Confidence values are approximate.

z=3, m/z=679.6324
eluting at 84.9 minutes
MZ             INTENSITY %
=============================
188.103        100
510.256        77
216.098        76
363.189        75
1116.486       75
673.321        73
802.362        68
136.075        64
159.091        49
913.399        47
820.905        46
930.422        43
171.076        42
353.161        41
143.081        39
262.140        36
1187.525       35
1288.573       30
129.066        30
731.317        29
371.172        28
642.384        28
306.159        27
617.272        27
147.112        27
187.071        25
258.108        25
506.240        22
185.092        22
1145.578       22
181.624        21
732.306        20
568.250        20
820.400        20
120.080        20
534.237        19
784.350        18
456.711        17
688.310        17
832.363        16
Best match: NTPSWYTAGEQEYFTDK
Confidence: secure, 99%
Mods: none; Molecular formula: C92H125N21O32; Calculated monoisotopic mass: 2035.8800 Da; Mass error: -2.2 ppm; Share of listed intensity explained: 80%; Termini: one end was not made by the enzyme; Order not fixed by the main ion series: N1-T2, P3-Y6, G9-E10
Interpreted peaks: 147.112 (y1+), 262.140 (y2+), 363.189 (y3+), 510.256 (y4+), 673.321 (y5+), 802.362 (y6+), 930.422 (y7+), 1116.486 (y9+), 1187.525 (y10+), 1288.573 (y11+), 216.098 (b2+), 784.350 (y6-H2O+), 913.399 (y7-NH3+), 456.711 (y7-H2O++), 568.250 (b5-H2O+), 731.317 (b6-H2O+), 732.306 (b6-NH3+), 832.363 (b7-H2O+), 188.103 (a2+), 129.066 (internal AG), 185.092 (internal PS), 187.071 (internal GE), 258.108 (internal EQ), 353.161 (internal PSW-H2O), 371.172 (internal PSW), 534.237 (internal PSWY), 120.080 (F immonium), 136.075 (Y immonium), 159.091 (W immonium)

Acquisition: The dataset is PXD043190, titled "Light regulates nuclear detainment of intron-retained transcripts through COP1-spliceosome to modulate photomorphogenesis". The biological material was derived from Arabidopsis thaliana. Recorded for this sample: genotype: DCS2 overexpression (YFP tag); treatment: immunoprecipitation bait DCS2 (YFP tag). The sample was digested using trypsin. Note that the data were acquired on Orbitrap Fusion with HCD fragmentation.